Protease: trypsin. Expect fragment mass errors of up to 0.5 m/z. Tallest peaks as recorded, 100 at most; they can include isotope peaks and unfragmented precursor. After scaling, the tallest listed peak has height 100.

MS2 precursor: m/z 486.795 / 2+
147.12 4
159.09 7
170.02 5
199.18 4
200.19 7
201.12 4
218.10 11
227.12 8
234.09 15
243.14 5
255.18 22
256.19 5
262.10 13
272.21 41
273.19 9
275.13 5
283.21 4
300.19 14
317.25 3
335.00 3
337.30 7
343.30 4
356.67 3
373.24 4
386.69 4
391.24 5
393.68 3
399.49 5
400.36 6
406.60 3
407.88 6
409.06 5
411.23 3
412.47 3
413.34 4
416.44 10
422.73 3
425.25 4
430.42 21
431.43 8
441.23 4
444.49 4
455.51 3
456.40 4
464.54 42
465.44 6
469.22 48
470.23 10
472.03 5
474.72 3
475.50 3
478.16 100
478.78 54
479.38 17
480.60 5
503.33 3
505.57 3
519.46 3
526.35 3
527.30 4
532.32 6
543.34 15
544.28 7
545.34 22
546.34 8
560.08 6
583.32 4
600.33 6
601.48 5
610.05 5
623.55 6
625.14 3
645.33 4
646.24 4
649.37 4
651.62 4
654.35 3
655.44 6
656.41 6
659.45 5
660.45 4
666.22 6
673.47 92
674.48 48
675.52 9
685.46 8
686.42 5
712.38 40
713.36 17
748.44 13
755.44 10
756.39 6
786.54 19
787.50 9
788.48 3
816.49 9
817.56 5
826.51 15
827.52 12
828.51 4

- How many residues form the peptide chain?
  Residue count: 8.

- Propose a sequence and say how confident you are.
  WLKDLVAK
Confidence: confident, 99%

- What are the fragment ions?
  * 147.12 = y1
* 218.10 = y2
* 317.25 = y3
* 430.42 = y4
* 545.34 = y5
* 673.47 = y6
* 786.54 = y7
* 300.19 = b2
* 543.34 = b4
* 755.44 = b6
* 826.51 = b7
* 200.19 = y2-H2O
* 413.34 = y4-NH3
* 527.30 = y5-H2O
* 655.44 = y6-H2O
* 411.23 = b3-NH3
* 272.21 = a2
* 400.36 = a3
* 478.16 = parent-H2O²⁺
* 478.78 = parent-NH3²⁺
* 431.43 = y4 isotope
* 544.28 = b4 isotope
* 546.34 = y5 isotope
* 674.48 = y6 isotope
* 756.39 = b6 isotope
* 787.50 = y7 isotope

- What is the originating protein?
  Citrate synthase (CHLRE_12g514750v5, A8JHC9), residues 314 to 321.

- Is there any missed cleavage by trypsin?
  1, on the C-terminal side of K3.

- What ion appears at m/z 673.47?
  m/z 673.47 is due to y6, that is, the last 6 residues (KDLVAK), charge 1+.

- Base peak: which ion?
  m/z 478.16 corresponds to parent-H2O²⁺, i.e. the whole peptide after loss of water.